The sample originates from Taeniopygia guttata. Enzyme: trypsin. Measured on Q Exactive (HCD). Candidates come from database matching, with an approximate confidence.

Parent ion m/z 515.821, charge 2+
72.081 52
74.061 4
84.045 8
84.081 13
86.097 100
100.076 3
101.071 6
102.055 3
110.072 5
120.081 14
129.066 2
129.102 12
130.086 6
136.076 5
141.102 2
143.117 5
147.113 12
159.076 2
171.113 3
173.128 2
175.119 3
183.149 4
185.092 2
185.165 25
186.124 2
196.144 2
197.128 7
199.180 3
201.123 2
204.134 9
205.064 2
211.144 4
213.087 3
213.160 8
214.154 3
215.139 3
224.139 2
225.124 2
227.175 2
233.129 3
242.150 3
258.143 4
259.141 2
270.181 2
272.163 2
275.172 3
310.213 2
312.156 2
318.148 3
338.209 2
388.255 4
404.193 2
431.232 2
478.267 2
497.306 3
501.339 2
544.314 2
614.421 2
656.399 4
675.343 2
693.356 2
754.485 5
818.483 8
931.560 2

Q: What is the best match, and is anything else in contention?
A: VLGM[+15.9949]ILLQK
Confidence: 0.99

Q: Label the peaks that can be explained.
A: 72.081 -> imm(V), 84.045 -> imm(Q-NH3), 84.081 -> imm(K-NH3), 86.097 -> imm(L/I), 101.071 -> imm(Q), 129.102 -> y1-H2O+, 130.086 -> y1-NH3+, 143.117 -> LG-CO internal, 147.113 -> y1+, 171.113 -> LG internal, 185.165 -> a2+, 199.180 -> IL-CO internal, 205.064 -> GM[+15.9949] internal, 213.160 -> b2+, 214.154 -> LQ-CO internal, 227.175 -> IL internal, 242.150 -> LQ internal, 258.143 -> y2-NH3+, 270.181 -> b3+, 275.172 -> y2+, 318.148 -> LGM[+15.9949] internal, 388.255 -> y3+, 431.232 -> LGM[+15.9949]I internal, 501.339 -> y4+, 614.421 -> y5+, 754.485 -> y7-CH4SO+, 818.483 -> y7+, 931.560 -> y8+